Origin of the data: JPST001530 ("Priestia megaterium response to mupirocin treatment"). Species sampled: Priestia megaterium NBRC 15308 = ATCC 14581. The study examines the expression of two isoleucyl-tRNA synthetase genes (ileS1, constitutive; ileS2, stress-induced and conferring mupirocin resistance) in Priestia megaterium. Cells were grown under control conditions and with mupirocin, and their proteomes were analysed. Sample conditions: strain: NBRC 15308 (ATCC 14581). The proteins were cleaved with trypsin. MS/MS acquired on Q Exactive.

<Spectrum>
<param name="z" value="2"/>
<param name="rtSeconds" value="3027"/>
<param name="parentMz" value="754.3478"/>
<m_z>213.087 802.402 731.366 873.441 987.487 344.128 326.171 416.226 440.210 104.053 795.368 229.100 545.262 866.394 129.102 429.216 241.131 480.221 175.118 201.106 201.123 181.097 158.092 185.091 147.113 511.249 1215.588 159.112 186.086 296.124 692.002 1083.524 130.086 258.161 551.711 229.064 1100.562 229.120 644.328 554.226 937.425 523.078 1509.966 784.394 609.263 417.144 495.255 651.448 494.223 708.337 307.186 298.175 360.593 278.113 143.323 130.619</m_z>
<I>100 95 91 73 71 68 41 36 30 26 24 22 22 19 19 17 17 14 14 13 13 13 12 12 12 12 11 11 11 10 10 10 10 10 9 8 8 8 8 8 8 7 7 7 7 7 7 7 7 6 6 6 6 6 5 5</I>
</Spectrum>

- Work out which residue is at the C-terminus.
  R, arginine.

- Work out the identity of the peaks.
  m/z 175.118: y1
m/z 480.221: y4
m/z 609.263: y5
m/z 708.337: y6
m/z 795.368: y7
m/z 866.394: y8
m/z 937.425: y9
m/z 229.100: b2
m/z 344.128: b3
m/z 158.092: y1-NH3
m/z 416.226: y4-CH4SO
m/z 545.262: y5-CH4SO
m/z 731.366: y7-CH4SO
m/z 802.402: y8-CH4SO
m/z 873.441: y9-CH4SO
m/z 987.487: y10-CH4SO
m/z 1100.562: y11-CH4SO
m/z 1215.588: y12-CH4SO
m/z 554.226: b5-NH3
m/z 201.106: a2
m/z 326.171: internal PDL
m/z 440.210: internal PDLN
m/z 511.249: internal PDLNA
m/z 104.053: imm. M

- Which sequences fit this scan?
  MPDLNAASVESAM[+15.9949]R, probability 0.99

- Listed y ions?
  y1, y4, y5, y6, y7, y8 and y9.

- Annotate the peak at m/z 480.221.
  m/z 480.221 is assigned as y4, that is, the last 4 residues (SAMR), charge 1+.

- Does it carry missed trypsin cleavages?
  None were missed.

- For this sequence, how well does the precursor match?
  Calculation gives m/z 754.3476, hence an error of +0.3 ppm.